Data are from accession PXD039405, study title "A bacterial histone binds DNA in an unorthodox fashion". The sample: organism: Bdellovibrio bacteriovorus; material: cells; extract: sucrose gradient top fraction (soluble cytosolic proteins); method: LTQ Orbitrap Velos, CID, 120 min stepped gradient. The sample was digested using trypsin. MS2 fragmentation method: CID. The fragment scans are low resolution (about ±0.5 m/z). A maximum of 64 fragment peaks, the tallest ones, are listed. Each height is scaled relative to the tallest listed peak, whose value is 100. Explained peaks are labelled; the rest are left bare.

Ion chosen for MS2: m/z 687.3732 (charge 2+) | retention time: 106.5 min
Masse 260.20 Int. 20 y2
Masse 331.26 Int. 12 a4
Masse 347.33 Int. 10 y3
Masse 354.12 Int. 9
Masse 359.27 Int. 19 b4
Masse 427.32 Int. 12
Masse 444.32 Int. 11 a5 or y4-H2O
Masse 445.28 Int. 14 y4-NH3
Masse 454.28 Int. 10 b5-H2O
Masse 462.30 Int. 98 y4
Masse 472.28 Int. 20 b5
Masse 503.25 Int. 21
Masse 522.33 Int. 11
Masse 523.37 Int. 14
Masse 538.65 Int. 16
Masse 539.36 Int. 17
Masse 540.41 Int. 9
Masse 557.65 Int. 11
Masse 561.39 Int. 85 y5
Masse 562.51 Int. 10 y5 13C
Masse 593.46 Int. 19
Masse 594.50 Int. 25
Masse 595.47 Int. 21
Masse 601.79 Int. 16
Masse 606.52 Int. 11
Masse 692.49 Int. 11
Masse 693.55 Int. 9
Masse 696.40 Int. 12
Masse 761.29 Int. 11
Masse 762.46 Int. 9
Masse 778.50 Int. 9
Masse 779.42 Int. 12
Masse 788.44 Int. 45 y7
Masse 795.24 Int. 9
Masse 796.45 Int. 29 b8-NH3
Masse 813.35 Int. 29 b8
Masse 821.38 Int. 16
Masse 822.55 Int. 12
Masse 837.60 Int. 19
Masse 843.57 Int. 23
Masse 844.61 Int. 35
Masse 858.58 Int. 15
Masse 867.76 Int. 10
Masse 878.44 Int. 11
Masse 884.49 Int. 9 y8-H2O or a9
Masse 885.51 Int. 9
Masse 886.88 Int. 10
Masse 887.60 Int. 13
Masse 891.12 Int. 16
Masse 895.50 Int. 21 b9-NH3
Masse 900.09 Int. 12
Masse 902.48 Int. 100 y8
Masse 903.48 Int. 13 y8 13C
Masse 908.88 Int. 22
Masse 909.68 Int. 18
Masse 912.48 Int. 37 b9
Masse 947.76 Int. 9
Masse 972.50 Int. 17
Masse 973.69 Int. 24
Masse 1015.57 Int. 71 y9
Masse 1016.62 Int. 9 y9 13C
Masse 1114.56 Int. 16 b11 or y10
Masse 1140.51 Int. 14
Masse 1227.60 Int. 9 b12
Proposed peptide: SGDVLNNIVN[Deamidated]SIK [highly likely, 95%]
Calculated mass: 1372.7198 Da
Precursor mass error: +8.8 ppm
Explained intensity: 54%
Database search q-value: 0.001
Precursor neutral mass: 1372.732 Da